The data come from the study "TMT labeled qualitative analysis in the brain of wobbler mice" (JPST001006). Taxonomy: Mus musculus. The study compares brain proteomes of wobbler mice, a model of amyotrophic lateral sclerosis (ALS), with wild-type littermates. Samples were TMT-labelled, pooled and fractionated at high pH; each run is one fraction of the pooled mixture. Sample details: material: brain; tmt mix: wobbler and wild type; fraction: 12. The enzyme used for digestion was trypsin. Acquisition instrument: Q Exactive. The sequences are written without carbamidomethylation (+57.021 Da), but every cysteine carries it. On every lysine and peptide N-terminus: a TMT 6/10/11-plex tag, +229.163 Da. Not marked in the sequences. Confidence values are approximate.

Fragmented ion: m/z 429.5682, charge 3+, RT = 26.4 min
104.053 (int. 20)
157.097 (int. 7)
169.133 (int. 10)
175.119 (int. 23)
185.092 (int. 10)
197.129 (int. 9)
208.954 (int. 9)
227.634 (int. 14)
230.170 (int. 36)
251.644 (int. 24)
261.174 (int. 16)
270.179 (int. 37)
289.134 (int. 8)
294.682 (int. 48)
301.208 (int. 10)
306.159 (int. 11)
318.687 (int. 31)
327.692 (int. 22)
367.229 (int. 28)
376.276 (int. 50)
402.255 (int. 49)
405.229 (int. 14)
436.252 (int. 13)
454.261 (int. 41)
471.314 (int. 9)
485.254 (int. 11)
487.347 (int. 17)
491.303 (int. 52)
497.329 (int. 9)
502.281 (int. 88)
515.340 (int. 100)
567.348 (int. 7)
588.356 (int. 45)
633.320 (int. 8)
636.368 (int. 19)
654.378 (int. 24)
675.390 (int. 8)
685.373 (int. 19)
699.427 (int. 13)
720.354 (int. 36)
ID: HSISMPVMR
Confidence in the match: 0.99
Molecular formula: C52[13C]4H96N15[15N]O14S2
Precursor mass error: -0.8 ppm
Share of listed intensity explained: 49%
Backbone bonds with an ion: 8 of 8
Protein: Tumor protein D54 (Tpd52l2, Q9CYZ2)
Location: 165-173
Order not fixed by the main ion series: none
Explained peaks:
104.053 (int. 20) Imm-M
157.097 (int. 7) ?
169.133 (int. 10) internal PV-CO
175.119 (int. 23) y1
185.092 (int. 10) ?
197.129 (int. 9) internal PV
208.954 (int. 9) ?
227.634 (int. 14) b2++
230.170 (int. 36) intact tag
251.644 (int. 24) y4++
261.174 (int. 16) ?
270.179 (int. 37) ?
289.134 (int. 8) y2-NH3
294.682 (int. 48) ?
301.208 (int. 10) ?
306.159 (int. 11) y2
318.687 (int. 31) b4-H2O++
327.692 (int. 22) b4++
367.229 (int. 28) b1
376.276 (int. 50) ?
402.255 (int. 49) ?
405.229 (int. 14) y3
436.252 (int. 13) b2-H2O
454.261 (int. 41) b2
471.314 (int. 9) ?
485.254 (int. 11) y4-NH3
487.347 (int. 17) ?
491.303 (int. 52) ?
497.329 (int. 9) ?
502.281 (int. 88) y4
515.340 (int. 100) ?
567.348 (int. 7) b3
588.356 (int. 45) ?
633.320 (int. 8) y5
636.368 (int. 19) b4-H2O
654.378 (int. 24) b4
675.390 (int. 8) ?
685.373 (int. 19) ?
699.427 (int. 13) ?
720.354 (int. 36) y6